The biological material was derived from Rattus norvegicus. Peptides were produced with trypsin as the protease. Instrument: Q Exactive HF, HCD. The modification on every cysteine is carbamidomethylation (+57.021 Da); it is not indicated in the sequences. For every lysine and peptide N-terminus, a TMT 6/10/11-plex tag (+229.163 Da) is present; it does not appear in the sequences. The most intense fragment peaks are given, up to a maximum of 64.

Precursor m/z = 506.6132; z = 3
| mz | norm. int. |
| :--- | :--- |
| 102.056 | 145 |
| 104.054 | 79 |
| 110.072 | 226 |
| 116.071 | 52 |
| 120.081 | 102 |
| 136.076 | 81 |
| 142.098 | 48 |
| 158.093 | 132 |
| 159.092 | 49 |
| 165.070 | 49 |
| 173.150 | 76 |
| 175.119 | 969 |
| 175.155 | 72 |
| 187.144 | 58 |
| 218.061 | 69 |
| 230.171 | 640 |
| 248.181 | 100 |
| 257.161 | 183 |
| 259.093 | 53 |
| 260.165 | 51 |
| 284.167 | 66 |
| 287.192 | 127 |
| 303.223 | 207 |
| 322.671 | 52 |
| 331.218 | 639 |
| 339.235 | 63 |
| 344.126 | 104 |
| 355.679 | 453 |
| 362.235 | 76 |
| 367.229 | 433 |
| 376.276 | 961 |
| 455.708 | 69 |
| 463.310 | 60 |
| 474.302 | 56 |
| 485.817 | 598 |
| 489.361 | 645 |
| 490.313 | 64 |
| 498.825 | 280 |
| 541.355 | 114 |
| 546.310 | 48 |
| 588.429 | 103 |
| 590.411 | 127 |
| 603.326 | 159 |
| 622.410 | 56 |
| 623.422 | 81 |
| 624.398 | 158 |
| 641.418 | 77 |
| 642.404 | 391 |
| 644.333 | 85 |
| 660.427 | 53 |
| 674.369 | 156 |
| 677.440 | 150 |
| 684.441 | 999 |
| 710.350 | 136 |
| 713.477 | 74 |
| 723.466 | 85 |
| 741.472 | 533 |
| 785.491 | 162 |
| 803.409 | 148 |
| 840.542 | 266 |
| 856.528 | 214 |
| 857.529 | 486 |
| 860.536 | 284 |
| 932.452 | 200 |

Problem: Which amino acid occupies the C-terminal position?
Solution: Lysine (K).

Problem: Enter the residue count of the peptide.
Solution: It contains 9 residues.

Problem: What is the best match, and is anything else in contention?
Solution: HPMDMSTIK
Confidence in the match: 99%
Close rivals: none

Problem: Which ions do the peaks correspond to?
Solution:
376.276,y1
489.361,y2
590.411,y3
677.440,y4
367.229,b1
710.350,b4
355.679,b4^2
287.192,y3-NH3^2
455.708,b6-H2O^2
339.235,a1
344.126,internal-PMD
104.054,M immonium
110.072,H immonium
230.171,whole tag